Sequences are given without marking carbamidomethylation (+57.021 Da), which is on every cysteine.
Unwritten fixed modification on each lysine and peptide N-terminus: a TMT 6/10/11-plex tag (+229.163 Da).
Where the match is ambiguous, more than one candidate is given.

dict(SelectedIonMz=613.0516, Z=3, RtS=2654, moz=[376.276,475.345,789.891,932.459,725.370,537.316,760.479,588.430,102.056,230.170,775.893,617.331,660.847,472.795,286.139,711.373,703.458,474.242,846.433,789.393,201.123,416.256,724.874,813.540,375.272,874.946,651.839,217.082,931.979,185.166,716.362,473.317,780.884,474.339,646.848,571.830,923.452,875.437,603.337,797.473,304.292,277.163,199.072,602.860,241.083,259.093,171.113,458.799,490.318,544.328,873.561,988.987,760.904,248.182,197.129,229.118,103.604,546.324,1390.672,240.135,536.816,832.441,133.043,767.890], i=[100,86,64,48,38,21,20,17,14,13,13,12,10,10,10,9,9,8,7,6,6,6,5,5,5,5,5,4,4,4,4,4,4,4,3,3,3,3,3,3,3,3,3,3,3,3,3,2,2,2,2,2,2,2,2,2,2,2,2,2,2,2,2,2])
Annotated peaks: 376.276 y1, 490.318 y2, 813.540 y5, 544.328 b4, 797.473 b7, 230.170 intact tag
Best candidate: GAVSPVGVQPILNK
P(correct): 0.60
Alternative assignments: DSPKHPQLVK isolated at M+1 (0.05)
Another sequence also explains some of the peaks.

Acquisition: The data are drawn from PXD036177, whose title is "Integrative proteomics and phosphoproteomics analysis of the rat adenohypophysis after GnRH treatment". Sample organism: Rattus norvegicus. Recorded for this sample: material: adenohypophysis; multiplexed conditions: negative control and GnRH (gonadorelin) treated. The enzyme used for digestion was trypsin. Note that the data were acquired on Q Exactive HF with HCD fragmentation.